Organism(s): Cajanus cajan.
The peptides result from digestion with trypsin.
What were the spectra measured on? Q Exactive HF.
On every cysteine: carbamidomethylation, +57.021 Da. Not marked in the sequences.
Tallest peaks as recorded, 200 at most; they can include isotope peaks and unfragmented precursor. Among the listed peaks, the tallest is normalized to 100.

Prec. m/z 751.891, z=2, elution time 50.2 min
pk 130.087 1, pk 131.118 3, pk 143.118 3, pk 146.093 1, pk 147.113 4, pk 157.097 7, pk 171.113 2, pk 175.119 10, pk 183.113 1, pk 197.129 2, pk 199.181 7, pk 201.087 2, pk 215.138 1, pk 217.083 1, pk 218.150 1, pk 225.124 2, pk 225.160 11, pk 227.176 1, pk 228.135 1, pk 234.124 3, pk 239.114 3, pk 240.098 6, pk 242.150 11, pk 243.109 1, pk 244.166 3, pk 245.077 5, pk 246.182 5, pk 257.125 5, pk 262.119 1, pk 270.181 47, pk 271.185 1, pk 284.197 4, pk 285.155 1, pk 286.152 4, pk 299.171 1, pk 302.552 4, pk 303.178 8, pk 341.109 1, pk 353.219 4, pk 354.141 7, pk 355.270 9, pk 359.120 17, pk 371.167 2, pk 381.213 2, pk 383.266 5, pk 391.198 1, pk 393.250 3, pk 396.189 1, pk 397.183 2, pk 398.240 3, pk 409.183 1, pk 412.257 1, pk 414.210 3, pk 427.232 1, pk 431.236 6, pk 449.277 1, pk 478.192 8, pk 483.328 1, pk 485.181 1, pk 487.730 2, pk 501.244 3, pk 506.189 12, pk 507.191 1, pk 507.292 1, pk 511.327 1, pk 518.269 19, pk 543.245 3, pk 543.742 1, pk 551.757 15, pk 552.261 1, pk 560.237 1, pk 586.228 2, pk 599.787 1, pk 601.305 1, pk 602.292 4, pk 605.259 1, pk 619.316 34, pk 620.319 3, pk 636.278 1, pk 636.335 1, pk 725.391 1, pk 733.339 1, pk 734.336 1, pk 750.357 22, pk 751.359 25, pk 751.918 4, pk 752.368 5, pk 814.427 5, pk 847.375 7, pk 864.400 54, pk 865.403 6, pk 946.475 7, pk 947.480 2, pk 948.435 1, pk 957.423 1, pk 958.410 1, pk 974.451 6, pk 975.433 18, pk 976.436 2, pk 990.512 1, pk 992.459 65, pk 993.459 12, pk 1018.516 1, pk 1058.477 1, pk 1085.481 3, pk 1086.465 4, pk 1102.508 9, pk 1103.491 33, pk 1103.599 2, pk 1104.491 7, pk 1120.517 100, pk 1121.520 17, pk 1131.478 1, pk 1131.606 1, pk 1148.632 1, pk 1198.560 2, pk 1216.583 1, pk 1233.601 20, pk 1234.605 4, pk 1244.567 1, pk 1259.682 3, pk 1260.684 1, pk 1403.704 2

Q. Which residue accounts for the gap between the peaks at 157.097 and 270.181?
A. A residue mass of 113.084, that of leucine or isoleucine (L/I), matches the observed gap of 113.084.

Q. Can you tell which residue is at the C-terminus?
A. Arginine [R].

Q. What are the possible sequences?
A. VGLIQQNMTSQQR, confident, 99%

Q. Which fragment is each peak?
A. 143.118 int. GL-CO; 157.097 b2; 171.113 int. GL; 175.119 y1; 199.181 int. LI-CO; 227.176 int. LI; 242.150 int. IQ; 243.109 int. QN; 257.125 int. QQ; 270.181 b3; 271.185 b3 isotope; 284.197 int. GLI; 286.152 y2-NH3; 303.178 y2; 355.270 a4; 371.167 int. QQN; 383.266 b4; 412.257 int. GLIQ; 414.210 y3-NH3; 431.236 y3; 483.328 a5; 487.730 y8-H2O^2; 501.244 y4-NH3; 511.327 b5; 518.269 y4; 551.757 y9-H2O^2; 552.261 y9-H2O^2 isotope; 601.305 y5-H2O; 602.292 y5-NH3; 619.316 y5; 620.319 y5 isotope; 847.375 y7-NH3; 864.400 y7; 865.403 y7 isotope; 974.451 y8-H2O; 975.433 y8-NH3; 976.436 y8-NH3 isotope; 992.459 y8; 993.459 y8 isotope; 1102.508 y9-H2O; 1103.491 y9-NH3; 1104.491 y9-NH3 isotope; 1120.517 y9; 1121.520 y9 isotope; 1216.583 y10-NH3; 1233.601 y10; 1234.605 y10 isotope; 1403.704 y12

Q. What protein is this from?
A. Protein translocase subunit SecA (KK1_003897, A0A151SSB4), residues 216 to 228.

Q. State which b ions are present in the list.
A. b2, b3, b4 and b5.

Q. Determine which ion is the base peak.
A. m/z 1120.517 is assigned as y9, that is, the last 9 residues (QQNMTSQQR), charge 1+.

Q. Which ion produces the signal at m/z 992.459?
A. For m/z 992.459, the assignment is y8: the last 8 residues (QNMTSQQR), charge 1+.